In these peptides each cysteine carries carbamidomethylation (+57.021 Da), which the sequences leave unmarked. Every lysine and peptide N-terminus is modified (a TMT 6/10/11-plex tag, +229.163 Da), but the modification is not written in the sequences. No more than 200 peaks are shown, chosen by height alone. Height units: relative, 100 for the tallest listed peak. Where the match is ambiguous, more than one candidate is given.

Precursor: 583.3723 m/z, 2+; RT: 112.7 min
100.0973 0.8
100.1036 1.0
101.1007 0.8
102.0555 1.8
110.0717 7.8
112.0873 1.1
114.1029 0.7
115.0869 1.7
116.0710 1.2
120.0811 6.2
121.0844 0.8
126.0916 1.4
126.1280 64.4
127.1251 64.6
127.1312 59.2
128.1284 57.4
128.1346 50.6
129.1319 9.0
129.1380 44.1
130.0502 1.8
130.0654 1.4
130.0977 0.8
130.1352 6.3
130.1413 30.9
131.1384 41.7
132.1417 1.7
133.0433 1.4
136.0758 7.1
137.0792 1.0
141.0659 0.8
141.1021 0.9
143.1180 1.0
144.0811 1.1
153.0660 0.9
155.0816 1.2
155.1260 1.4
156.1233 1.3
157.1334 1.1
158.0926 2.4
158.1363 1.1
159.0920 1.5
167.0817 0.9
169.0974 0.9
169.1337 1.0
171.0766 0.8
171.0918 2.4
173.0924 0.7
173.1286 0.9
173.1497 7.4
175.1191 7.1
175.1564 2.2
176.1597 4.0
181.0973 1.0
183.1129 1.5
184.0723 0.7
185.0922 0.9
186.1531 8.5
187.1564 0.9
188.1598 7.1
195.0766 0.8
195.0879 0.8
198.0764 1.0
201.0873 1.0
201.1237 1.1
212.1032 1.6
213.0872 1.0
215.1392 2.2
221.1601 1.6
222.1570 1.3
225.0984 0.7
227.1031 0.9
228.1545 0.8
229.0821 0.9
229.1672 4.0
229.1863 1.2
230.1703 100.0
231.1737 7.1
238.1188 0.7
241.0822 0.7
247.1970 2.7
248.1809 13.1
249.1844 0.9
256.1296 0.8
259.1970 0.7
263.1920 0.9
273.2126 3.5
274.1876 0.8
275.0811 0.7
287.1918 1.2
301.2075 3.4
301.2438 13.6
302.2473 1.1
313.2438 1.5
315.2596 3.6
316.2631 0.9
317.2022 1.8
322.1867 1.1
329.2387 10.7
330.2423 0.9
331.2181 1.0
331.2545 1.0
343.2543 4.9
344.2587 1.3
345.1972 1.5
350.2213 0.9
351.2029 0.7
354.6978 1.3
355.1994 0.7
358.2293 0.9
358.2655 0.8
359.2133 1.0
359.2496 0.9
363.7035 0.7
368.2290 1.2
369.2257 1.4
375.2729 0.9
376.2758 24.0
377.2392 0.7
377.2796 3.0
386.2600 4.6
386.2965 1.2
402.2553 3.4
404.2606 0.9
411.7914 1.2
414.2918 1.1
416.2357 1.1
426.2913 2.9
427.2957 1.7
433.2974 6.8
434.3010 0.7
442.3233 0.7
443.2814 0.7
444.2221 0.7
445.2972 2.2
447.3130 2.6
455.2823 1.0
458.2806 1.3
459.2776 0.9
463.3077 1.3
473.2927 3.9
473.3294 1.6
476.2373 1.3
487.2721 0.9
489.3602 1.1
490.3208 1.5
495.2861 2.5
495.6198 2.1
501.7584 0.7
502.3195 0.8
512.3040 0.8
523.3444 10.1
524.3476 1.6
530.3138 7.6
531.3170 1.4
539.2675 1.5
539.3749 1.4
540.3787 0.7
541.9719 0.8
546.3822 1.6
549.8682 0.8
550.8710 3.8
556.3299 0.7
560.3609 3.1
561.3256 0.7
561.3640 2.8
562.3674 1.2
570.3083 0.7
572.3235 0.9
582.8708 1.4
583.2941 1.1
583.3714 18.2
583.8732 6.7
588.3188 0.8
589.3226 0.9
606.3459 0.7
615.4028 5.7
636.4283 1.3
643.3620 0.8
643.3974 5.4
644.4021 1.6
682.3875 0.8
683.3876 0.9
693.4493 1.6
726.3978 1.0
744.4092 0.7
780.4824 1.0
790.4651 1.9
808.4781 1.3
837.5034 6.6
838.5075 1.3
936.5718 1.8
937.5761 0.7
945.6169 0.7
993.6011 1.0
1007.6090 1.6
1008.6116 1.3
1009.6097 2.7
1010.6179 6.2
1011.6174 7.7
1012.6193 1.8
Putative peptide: VGSGIFK, probability 99%
Molecular formula: C49[13C]8H94N10[15N]2O13; Calculated monoisotopic mass: 1164.7272 Da; Precursor mass error: +2.4 ppm; Cleavages seen: 6 of 6; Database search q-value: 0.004
Assigned peaks: 120.0811 imm F, 121.0844 imm F isotope, 126.1280 reporter, 127.1251 reporter, 127.1312 reporter, 128.1284 reporter, 128.1346 reporter, 129.1319 reporter, 129.1380 reporter, 130.1352 reporter, 130.1413 reporter, 131.1384 reporter, 132.1417 reporter isotope, 230.1703 whole tag, 231.1737 whole tag isotope, 301.2438 a1+, 302.2473 a1+ isotope, 329.2387 b1+, 330.2423 b1+ isotope, 358.2655 a2+, 359.2496 y1-NH3+, 376.2758 y1+, 377.2796 y1+ isotope, 386.2600 b2+, 445.2972 a3+, 455.2823 b3-H2O+, 473.2927 b3+, 502.3195 a4+, 512.3040 b4-H2O+, 523.3444 y2+, 524.3476 y2+ isotope, 530.3138 b4+, 531.3170 b4+ isotope, 583.3714 precursor++, 583.8732 precursor++ isotope, 615.4028 a5+, 636.4283 y3+, 643.3974 b5+, 644.4021 b5+ isotope, 693.4493 y4+, 780.4824 y5+, 790.4651 b6+, 837.5034 y6+, 838.5075 y6+ isotope

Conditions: In terms of species, the sample is from Emiliania huxleyi. Digestion enzyme: trypsin. The instrument in this experiment was Q Exactive HF; ions were fragmented by HCD.